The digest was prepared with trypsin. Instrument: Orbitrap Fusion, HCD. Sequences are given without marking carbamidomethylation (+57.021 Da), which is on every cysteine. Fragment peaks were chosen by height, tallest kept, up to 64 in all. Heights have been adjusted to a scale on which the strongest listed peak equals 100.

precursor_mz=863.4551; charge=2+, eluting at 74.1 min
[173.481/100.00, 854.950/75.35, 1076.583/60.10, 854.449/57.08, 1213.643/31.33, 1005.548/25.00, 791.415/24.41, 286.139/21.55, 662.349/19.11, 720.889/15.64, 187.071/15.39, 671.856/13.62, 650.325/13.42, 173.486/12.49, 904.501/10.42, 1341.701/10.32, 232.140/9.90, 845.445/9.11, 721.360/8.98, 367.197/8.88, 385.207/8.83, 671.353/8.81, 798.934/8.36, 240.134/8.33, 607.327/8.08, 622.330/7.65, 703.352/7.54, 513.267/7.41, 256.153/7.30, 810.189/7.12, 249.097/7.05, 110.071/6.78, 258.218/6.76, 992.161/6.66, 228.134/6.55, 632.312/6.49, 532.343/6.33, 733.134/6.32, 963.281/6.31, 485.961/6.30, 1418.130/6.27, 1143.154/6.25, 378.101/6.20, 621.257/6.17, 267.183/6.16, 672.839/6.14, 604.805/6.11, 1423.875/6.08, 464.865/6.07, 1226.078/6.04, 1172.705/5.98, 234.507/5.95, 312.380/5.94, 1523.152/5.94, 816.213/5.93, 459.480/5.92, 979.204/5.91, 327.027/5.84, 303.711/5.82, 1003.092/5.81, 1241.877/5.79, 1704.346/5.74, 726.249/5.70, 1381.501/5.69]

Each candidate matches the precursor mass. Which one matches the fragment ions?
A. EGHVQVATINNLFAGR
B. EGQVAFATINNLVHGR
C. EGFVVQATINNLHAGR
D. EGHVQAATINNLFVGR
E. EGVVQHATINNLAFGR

E, EGVVQHATINNLAFGR. b and y ions matched to peaks: 9 for A, 5 for B, 3 for C, 3 for D and 17 for E.

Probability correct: 99%
Fragment ions: 854.950: precursor-H2O++ M+1 | 1076.583: y10 | 854.449: precursor-H2O++ | 1213.643: y11 | 1005.548: y9 | 791.415: y7 | 286.139: b3 | 662.349: y12-H2O++ | 720.889: y13++ | 187.071: b2 | 671.856: y12++ M+1 | 650.325: b6 | 904.501: y8 | 1341.701: y12 | 232.140: y2 | 721.360: b7 | 367.197: b4-H2O | 385.207: b4 | 671.353: y12++ | 798.934: y15++ | 607.327: y11++ | 622.330: a6 | 703.352: b7-H2O | 513.267: b5 | 110.071: imm. H | 228.134: int. VQ | 632.312: b6-H2O